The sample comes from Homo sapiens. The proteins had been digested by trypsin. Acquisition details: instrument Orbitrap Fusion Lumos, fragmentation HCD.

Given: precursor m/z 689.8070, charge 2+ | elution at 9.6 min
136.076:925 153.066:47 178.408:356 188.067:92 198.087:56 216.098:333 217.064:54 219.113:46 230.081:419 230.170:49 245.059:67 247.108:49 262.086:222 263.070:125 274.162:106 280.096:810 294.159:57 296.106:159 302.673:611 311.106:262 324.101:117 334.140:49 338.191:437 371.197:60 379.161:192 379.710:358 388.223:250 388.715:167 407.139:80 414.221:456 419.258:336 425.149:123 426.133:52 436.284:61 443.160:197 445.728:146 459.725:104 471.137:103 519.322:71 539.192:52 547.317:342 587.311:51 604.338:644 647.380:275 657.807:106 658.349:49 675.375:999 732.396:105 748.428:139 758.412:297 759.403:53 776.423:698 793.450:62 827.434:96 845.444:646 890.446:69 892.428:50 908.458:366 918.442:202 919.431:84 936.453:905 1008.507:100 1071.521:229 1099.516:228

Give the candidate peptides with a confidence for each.
[TMTpro]-NQGATC[Carbamidomethyl]YM[Oxidation]N
ID confidence: firm, 99%

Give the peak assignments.
m/z 280.096: y2
m/z 443.160: y3
m/z 419.258: b1
m/z 547.317: b2
m/z 604.338: b3
m/z 675.375: b4
m/z 776.423: b5
m/z 936.453: b6
m/z 1099.516: b7
m/z 216.098: y2-CH4SO
m/z 262.086: y2-H2O
m/z 263.070: y2-NH3
m/z 379.161: y3-CH4SO
m/z 425.149: y3-H2O
m/z 426.133: y3-NH3
m/z 539.192: y4-CH4SO
m/z 587.311: b3-NH3
m/z 658.349: b4-NH3
m/z 758.412: b5-H2O
m/z 759.403: b5-NH3
m/z 918.442: b6-H2O
m/z 919.431: b6-NH3
m/z 519.322: a2
m/z 647.380: a4
m/z 748.428: a5
m/z 908.458: a6
m/z 1071.521: a7
m/z 657.807: precursor-CH4SO^2+
m/z 296.106: internal-C[Carbamidomethyl]Y-CO
m/z 311.106: internal-YM[Oxidation]
m/z 324.101: internal-C[Carbamidomethyl]Y
m/z 471.137: internal-C[Carbamidomethyl]YM[Oxidation]
m/z 136.076: Y immonium

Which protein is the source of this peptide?
Ubiquitin carboxyl-terminal hydrolase 7 (USP7, Q93009), residues 218 to 226.

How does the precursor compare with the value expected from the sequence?
Expected m/z 689.8062; deviation +1.2 ppm.

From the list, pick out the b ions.
b1, b2, b3, b4, b5, b6 and b7.

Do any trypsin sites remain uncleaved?
None were missed.